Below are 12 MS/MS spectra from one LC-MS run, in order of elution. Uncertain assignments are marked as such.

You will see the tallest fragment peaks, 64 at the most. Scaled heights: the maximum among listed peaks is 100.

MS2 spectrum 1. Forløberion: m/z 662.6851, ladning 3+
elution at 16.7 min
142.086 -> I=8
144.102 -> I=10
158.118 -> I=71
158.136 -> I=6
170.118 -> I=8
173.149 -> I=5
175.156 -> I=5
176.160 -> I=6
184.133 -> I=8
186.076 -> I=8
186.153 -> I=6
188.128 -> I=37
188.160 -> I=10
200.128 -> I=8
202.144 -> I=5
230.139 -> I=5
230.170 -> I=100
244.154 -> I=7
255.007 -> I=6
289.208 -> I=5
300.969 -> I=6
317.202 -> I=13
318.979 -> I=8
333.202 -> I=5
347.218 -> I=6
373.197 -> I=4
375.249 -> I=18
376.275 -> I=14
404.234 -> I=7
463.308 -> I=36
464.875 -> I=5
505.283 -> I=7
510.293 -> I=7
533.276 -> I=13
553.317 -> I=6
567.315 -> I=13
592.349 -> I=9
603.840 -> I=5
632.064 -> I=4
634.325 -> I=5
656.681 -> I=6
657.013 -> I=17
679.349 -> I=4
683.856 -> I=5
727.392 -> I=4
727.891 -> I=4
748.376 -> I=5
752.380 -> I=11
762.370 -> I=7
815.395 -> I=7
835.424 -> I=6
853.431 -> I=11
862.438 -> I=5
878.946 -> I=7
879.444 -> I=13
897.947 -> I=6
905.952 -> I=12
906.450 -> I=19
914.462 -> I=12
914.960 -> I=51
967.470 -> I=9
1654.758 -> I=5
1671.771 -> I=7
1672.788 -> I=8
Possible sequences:
#1 [TMT6plex]-SSEEK[TMT6plex]NTC[Carbamidomethyl]ESK[TMT6plex]	near certain, 99%
Mods: a TMT 6/10/11-plex tag on the N-terminus, a TMT 6/10/11-plex tag on K5, carbamidomethylation on C8 and a TMT 6/10/11-plex tag on K11 | Molecular formula: C73[13C]12H143N18[15N]3O30S | Taxon: Mus musculus | Order not shown by the fragments: E4-K5
Peak assignments:
mz,ion
376.275,y1
463.308,y2
592.349,y3
752.380,y4
853.431,y5
967.470,y6
727.392,y8^2
835.424,y10^2
317.202,b1
404.234,b2
533.276,b3
510.293,b5^2
567.315,b6^2
762.370,b9^2
289.208,a1
505.283,a3
656.681,prec-H2O^3
657.013,prec-NH3^3
230.170,whole tag
727.891,y8^2 13C

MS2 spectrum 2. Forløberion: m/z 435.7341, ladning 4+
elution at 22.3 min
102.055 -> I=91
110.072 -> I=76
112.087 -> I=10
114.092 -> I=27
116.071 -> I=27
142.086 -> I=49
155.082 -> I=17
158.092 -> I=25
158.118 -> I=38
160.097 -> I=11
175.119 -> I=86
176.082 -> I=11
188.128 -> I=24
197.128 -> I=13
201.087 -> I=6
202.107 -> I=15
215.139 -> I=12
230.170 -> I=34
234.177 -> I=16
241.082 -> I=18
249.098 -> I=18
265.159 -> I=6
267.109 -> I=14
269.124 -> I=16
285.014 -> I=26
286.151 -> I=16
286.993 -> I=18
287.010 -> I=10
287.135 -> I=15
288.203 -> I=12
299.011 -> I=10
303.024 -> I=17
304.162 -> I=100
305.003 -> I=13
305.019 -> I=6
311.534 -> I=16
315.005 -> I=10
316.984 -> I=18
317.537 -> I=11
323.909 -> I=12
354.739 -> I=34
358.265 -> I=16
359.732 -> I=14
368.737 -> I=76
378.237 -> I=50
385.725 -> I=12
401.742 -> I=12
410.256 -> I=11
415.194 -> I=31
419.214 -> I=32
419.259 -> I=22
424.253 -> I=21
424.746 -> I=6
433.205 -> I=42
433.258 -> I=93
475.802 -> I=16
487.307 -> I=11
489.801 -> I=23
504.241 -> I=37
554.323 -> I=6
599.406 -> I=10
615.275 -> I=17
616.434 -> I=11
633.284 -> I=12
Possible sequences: no peptide assigned

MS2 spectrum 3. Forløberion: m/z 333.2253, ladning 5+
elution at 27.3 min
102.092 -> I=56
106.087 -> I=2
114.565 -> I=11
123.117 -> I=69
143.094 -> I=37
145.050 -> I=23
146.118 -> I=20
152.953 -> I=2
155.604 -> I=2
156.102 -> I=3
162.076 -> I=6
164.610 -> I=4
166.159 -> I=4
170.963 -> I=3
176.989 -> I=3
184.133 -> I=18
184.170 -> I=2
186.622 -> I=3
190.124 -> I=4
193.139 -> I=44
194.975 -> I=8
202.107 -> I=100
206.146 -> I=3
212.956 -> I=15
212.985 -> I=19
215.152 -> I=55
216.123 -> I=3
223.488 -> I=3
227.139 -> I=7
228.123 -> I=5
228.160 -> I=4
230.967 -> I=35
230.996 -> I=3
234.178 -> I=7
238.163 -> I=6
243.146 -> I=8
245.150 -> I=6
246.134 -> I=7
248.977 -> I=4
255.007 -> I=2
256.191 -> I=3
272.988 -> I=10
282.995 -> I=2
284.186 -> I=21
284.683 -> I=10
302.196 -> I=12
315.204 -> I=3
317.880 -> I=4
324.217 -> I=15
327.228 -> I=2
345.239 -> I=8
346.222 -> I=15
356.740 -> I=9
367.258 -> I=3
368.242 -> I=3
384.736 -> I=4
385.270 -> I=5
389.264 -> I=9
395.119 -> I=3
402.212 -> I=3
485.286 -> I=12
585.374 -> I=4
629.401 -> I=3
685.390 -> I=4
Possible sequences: not identified

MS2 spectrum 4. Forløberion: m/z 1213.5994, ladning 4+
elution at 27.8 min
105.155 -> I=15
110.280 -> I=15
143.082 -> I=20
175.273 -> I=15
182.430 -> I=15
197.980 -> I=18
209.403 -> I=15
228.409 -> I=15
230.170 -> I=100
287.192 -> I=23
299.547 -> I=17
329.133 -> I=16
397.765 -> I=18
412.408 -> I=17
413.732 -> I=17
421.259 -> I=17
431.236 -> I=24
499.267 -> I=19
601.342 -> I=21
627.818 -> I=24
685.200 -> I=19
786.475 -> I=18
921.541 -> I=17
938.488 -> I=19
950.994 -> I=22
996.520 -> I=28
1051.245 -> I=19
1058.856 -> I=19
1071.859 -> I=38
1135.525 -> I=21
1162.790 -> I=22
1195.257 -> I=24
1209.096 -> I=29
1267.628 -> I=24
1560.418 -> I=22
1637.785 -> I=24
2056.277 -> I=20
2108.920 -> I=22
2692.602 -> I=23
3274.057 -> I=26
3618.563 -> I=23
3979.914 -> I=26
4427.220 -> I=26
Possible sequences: no peptide assigned

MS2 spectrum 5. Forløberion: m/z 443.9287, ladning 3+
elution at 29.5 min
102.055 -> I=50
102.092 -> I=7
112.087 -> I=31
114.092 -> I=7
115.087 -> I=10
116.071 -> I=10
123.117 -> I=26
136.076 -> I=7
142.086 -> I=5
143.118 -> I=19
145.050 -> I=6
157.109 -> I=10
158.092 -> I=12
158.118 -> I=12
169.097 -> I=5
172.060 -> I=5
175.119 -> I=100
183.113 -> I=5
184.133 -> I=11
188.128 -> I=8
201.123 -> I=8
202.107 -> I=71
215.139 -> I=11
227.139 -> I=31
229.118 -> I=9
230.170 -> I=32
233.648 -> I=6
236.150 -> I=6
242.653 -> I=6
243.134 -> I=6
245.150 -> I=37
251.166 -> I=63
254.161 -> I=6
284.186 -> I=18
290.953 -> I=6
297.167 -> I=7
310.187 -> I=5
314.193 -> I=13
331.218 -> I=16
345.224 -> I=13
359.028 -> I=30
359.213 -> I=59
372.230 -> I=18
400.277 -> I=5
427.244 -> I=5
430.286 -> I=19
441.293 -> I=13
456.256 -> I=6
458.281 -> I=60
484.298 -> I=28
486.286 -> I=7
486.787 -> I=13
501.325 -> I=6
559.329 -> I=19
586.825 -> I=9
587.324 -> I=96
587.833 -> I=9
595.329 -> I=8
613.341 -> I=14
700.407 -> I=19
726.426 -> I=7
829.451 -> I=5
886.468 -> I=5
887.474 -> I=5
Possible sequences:
#1 [TMT6plex]-EVELEGIRR	near certain, 99%
Mods: a TMT 6/10/11-plex tag on the N-terminus | Molecular formula: C54[13C]4H101N16[15N]O18 | Taxon: Mus musculus | Order not shown by the fragments: none
Peak assignments:
mz,ion
175.119,y1
331.218,y2
501.325,y4
251.166,y4^2
372.230,y6^2
486.286,y8^2
359.213,b1
458.281,b2
587.324,b3
700.407,b4
829.451,b5
886.468,b6
157.109,y1-H2O
158.092,y1-NH3
314.193,y2-NH3
484.298,y4-NH3
242.653,y4-NH3^2
613.341,y5-NH3
726.426,y6-NH3
430.286,a2
559.329,a3
201.123,int. VE-CO
215.139,int. EL-CO
229.118,int. VE
243.134,int. EL
456.256,int. EGIR
102.055,imm. E
112.087,imm. R-NH3
230.170,whole tag
887.474,b6 13C

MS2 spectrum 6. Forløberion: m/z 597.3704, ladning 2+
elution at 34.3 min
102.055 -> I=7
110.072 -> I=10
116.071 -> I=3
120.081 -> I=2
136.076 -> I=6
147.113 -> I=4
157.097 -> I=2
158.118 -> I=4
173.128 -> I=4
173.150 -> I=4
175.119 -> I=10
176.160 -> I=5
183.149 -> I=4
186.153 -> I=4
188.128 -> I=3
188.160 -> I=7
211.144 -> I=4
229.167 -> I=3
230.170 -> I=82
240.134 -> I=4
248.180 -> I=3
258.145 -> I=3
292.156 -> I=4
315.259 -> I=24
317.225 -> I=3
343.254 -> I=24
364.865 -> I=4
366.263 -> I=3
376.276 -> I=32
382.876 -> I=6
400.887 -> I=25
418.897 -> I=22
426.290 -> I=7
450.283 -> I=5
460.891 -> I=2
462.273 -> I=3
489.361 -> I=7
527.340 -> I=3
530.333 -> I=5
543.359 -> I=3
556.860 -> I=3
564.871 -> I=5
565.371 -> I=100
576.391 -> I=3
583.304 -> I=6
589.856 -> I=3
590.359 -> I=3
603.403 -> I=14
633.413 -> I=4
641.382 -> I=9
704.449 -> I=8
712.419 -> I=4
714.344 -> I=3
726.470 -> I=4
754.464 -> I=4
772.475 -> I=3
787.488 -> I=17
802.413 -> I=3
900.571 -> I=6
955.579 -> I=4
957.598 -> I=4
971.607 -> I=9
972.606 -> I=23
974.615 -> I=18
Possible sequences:
#1 [TMT6plex]-IM[Oxidation]ASGIK[TMT6plex]	likely, 75%
Peak assignments:
mz,ion
376.276,y1
489.361,y2
633.413,y4
704.449,y5
343.254,b1
787.488,y6-CH4SO
426.290,b2-CH4SO
641.382,b5-CH4SO
754.464,b6-CH4SO
315.259,a1
565.371,prec-CH4SO^2
230.170,whole tag

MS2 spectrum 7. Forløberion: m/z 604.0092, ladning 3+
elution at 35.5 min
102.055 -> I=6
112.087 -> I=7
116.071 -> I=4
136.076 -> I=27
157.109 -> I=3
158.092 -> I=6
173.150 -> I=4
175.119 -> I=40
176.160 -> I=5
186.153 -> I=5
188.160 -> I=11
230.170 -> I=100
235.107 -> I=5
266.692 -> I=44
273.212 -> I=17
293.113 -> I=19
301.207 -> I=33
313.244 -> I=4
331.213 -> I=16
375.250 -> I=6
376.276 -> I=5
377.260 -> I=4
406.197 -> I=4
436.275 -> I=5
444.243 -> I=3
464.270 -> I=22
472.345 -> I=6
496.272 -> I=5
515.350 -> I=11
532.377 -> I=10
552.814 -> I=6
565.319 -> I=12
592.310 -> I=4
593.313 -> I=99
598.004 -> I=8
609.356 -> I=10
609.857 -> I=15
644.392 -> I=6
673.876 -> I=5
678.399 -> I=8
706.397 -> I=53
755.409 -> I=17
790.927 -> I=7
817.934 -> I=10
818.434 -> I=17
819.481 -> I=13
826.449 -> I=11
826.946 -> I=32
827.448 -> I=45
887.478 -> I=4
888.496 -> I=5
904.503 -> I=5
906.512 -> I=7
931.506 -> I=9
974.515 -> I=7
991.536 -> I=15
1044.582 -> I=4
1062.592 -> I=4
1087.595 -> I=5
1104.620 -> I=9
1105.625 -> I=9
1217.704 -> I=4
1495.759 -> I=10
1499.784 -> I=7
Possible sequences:
#1 [TMT6plex]-AYEILSNEEK[TMT6plex]R	near certain, 99%
Mods: a TMT 6/10/11-plex tag on the N-terminus and a TMT 6/10/11-plex tag on K10 | Molecular formula: C74[13C]8H134N18[15N]2O25 | Taxon: Mus musculus | Order not shown by the fragments: N7-E8
Peak assignments:
mz,ion
175.119,y1
532.377,y2
266.692,y2^2
331.213,y3^2
904.503,y5
991.536,y6
496.272,y6^2
1104.620,y7
552.814,y7^2
1217.704,y8
609.356,y8^2
673.876,y9^2
755.409,y10^2
301.207,b1
464.270,b2
593.313,b3
706.397,b4
819.481,b5
906.512,b6
157.109,y1-H2O
158.092,y1-NH3
515.350,y2-NH3
644.392,y3-NH3
887.478,y5-NH3
444.243,y5-NH3^2
974.515,y6-NH3
1087.595,y7-NH3
888.496,b6-H2O
273.212,a1
436.275,a2
565.319,a3
678.399,a4
598.004,prec-H2O^3
293.113,int. YE
406.197,int. YEI
102.055,imm. E
112.087,imm. R-NH3
136.076,imm. Y
230.170,whole tag
609.857,y8^2 13C
1105.625,y7 13C

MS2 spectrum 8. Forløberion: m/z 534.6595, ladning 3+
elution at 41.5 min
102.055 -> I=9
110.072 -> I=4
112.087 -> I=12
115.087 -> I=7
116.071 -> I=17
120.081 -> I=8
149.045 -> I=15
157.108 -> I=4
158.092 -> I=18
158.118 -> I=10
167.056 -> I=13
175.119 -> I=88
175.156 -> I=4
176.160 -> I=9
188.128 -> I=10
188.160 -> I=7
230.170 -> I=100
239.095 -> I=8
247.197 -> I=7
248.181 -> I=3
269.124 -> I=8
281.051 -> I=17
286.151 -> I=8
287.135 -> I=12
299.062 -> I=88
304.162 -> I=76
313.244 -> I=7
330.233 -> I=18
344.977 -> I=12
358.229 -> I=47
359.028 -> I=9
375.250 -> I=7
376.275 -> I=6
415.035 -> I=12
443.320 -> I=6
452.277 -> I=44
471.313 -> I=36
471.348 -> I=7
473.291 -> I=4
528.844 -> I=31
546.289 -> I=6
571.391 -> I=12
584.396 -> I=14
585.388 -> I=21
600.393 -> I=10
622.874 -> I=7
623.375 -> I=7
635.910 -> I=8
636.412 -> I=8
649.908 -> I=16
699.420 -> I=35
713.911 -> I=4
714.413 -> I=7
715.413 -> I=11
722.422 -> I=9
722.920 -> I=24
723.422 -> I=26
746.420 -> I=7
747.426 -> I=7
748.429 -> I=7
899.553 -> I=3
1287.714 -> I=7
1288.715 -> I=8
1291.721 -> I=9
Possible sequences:
#1 [TMT6plex]-QLIDK[TMT6plex]LEER	near certain, 99%
Mods: a TMT 6/10/11-plex tag on the N-terminus and a TMT 6/10/11-plex tag on K5 | Molecular formula: C65[13C]8H126N16[15N]2O21 | Taxon: Mus musculus | Order not shown by the fragments: none
Peak assignments:
mz,ion
175.119,y1
304.162,y2
546.289,y4
452.277,y5^2
622.874,y8^2
358.229,b1
471.313,b2
584.396,b3
699.420,b4
528.844,b5^2
585.388,b6^2
649.908,b7^2
157.108,y1-H2O
158.092,y1-NH3
286.151,y2-H2O
287.135,y2-NH3
330.233,a1
443.320,a2
471.348,int. K[TMT6plex]L
473.291,int. DK[TMT6plex]
600.393,int. K[TMT6plex]LE
102.055,imm. E
112.087,imm. R-NH3
230.170,whole tag
623.375,y8^2 13C

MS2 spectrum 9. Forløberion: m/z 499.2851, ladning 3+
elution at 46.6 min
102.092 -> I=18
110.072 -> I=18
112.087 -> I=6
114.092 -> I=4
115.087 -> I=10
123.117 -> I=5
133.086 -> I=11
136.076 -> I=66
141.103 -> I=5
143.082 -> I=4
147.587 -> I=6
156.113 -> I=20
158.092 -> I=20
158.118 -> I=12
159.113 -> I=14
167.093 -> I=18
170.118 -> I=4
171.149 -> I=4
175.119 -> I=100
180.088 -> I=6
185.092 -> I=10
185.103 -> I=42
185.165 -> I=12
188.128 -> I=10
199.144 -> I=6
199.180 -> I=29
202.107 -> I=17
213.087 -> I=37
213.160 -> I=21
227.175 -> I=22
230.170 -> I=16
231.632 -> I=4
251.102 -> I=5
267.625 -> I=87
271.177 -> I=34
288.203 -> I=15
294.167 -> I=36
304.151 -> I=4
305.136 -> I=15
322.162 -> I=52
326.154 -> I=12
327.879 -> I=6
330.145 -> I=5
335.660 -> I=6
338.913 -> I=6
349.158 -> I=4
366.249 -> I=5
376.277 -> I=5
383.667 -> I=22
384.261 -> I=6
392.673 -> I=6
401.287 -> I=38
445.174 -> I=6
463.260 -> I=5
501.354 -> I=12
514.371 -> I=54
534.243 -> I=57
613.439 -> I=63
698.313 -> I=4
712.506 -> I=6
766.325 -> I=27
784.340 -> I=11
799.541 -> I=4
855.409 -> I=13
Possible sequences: unidentified

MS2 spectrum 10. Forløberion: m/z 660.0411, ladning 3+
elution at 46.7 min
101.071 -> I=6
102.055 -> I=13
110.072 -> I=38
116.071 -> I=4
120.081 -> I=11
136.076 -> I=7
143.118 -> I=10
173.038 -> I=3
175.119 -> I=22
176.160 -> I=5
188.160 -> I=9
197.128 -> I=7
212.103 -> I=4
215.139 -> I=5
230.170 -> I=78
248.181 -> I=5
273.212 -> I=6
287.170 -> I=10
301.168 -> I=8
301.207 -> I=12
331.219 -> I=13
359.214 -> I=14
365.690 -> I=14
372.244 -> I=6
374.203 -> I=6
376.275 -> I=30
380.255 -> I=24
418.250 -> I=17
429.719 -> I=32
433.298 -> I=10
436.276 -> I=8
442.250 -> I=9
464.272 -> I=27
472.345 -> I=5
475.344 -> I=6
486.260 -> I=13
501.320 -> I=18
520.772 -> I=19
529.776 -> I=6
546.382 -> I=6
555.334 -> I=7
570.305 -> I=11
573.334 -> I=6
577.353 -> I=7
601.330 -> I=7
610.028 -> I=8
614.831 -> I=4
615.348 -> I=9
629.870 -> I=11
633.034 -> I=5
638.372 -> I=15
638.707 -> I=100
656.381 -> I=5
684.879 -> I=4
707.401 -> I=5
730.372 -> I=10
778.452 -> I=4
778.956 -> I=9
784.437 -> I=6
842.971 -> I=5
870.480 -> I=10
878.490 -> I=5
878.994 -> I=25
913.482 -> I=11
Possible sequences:
#1 [TMT6plex]-EM[Oxidation]LTQELENLK[TMT6plex]R	very likely, 90%
Mods: a TMT 6/10/11-plex tag on the N-terminus, oxidation on M2 and a TMT 6/10/11-plex tag on K11 | Molecular formula: C79[13C]8H150N20[15N]2O27S | Taxon: Mus musculus | Order not shown by the fragments: M2-T4, Q5-E6, L7-E8, N9-K11
Peak assignments:
mz,ion
175.119,y1
380.255,y4^2
501.320,y6^2
629.870,y8^2
359.214,b1
442.250,b2-CH4SO
555.334,b3-CH4SO
656.381,b4-CH4SO
784.437,b5-CH4SO
913.482,b6-CH4SO
331.219,a1
638.707,prec-CH4SO^3
101.071,imm. Q
102.055,imm. E
230.170,whole tag

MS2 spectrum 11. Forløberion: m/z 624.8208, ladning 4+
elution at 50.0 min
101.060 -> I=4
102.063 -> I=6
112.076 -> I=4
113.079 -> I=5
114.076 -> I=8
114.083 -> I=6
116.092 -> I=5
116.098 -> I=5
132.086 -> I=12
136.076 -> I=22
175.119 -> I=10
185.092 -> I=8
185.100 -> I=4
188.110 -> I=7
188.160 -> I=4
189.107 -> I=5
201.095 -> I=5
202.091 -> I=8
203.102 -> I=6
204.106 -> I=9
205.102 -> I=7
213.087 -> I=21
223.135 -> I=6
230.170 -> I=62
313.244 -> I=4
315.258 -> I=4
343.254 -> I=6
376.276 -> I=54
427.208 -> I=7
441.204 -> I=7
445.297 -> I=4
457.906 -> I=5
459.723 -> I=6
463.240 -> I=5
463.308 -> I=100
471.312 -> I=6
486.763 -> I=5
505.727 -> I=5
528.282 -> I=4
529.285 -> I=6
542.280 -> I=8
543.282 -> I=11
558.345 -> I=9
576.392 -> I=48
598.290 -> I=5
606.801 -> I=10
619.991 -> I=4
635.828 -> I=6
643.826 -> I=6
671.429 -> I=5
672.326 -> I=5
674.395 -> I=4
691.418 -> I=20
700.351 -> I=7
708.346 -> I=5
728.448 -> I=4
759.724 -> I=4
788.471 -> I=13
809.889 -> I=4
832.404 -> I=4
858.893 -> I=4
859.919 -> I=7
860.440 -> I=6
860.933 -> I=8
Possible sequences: unidentified

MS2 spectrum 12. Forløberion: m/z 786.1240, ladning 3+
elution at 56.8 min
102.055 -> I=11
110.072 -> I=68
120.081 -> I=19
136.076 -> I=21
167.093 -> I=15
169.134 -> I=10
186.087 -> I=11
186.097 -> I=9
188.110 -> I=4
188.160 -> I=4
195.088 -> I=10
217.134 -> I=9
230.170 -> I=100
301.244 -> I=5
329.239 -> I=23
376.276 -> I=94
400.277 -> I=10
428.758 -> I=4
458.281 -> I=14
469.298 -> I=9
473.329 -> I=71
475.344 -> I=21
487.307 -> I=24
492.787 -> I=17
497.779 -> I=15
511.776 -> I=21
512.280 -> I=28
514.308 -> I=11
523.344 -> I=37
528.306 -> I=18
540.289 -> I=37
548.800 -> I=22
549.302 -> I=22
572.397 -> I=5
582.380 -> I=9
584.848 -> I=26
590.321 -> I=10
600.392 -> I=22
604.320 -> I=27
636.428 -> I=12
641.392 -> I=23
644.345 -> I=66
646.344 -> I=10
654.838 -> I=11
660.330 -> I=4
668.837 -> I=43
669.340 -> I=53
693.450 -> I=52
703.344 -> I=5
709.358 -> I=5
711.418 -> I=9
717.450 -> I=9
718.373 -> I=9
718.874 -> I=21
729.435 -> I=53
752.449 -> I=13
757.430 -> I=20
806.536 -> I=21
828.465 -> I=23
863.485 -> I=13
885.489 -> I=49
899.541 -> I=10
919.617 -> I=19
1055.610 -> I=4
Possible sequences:
#1 [TMT6plex]-VRELEQALLASAEPFPK[TMT6plex]	near certain, 98%
Mods: a TMT 6/10/11-plex tag on the N-terminus and a TMT 6/10/11-plex tag on K17 | Molecular formula: C102[13C]8H180N24[15N]2O30 | Taxon: Mus musculus | Order not shown by the fragments: R2-E5, A10-E13, P14-F15
Peak assignments:
mz,ion
376.276,y1
473.329,y2
717.450,y4
329.239,b1
428.758,b5^2
492.787,b6^2
1055.610,b7
528.306,b7^2
584.848,b8^2
641.392,b9^2
863.485,y14-NH3^2
711.418,b11-H2O^2
301.244,a1
102.055,imm. E
120.081,imm. F
230.170,whole tag

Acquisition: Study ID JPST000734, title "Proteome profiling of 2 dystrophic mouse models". Sample origin: Mus musculus. Experimental condition: strain: C57BL/6 background; material: tibialis anterior muscle; health: mixed: healthy and Duchenne muscular dystrophy models; multiplexed genotypes: wild type, mdx, mdx52 (3 mice each); fraction: IEF fraction 67. Digestion enzyme: trypsin. Spectra from Q Exactive, fragmentation method HCD.